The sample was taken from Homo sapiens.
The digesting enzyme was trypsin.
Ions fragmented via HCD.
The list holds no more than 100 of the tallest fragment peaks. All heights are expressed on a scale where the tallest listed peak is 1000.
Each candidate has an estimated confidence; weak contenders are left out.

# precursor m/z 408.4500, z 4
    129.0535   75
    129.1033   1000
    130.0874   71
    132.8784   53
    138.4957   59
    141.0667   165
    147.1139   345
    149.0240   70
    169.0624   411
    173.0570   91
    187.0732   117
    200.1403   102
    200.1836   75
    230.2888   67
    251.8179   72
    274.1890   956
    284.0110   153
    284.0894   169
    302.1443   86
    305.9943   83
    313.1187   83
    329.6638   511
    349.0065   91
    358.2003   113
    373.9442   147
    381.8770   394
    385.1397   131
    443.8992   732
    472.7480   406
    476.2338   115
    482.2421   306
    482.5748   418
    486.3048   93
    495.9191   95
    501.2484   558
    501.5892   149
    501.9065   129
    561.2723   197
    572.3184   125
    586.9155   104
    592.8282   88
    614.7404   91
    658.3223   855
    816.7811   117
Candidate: EGDGEAKSAKPGDDVR
Conf.: very strong
Share of listed intensity explained: 64%
Order not fixed by the main ion series: G4-E5, S8-K10, G12-D14, V15-R16
Fragment ions: b2-H2O (169.06); internal GD (173.06); b2 (187.07); internal AK (200.14); y2 (274.19); b3-H2O (284.09); y6 2+ (329.66); y10 3+ (358.20); y11 3+ (381.88); internal PGDD (385.14); y13 3+ (443.90); y9 2+ (472.75); y14 3+ (482.24); y14 3+ isotope (482.57); y15 3+ (501.25); y5 (561.27); y11 2+ (572.32); y6 (658.32)